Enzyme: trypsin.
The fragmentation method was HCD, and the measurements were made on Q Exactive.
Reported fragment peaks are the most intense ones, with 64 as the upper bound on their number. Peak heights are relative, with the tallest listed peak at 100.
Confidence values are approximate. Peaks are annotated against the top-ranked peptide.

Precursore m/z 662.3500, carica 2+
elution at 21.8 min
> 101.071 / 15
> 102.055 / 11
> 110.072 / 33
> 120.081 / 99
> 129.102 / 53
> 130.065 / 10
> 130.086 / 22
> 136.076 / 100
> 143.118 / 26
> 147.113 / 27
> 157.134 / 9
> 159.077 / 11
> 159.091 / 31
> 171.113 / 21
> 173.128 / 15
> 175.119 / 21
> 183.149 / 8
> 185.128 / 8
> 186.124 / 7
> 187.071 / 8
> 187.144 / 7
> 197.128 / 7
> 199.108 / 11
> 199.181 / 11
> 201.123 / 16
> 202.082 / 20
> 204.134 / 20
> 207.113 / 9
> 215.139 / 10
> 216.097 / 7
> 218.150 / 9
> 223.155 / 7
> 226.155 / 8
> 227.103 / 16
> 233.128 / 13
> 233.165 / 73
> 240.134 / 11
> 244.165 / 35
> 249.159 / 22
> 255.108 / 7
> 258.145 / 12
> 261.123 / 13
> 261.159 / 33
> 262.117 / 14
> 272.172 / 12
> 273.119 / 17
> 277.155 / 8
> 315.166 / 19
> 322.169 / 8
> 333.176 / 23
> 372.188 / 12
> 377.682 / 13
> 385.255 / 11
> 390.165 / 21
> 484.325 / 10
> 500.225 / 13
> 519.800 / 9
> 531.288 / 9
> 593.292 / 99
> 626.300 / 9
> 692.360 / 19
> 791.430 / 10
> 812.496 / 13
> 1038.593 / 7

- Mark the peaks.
  immonium E (102.055), immonium F (120.081), y1-H2O (129.102), y1-NH3 (130.086), immonium Y (136.076), y1 (147.113), int. SA (159.077), y2-H2O (186.124), int. EG (187.071), int. VP (197.128), int. NS (202.082), y2 (204.134), int. PY-CO (233.128), a2 (233.165), int. SAV-H2O (240.134), int. NSA-H2O (255.108), int. SAV (258.145), int. PY (261.123), b2 (261.159), int. FN (262.117), int. NSA (273.119), y3-H2O (315.166), y3 (333.176), int. NSAV (372.188), int. PYE (390.165), y5 (593.292), y6 (692.360), y7 (791.430)

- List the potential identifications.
  IFNSAVVPYEGK
Confidence in the match: 0.99
Further peaks fit a co-eluting peptide: LGDPETQVVLPR/2 at m/z 662.37, with b2 (171.113), y1 (175.119), y2 (272.172), y3 (385.255), y4 (484.325), y7 (812.496), y9 (1038.593)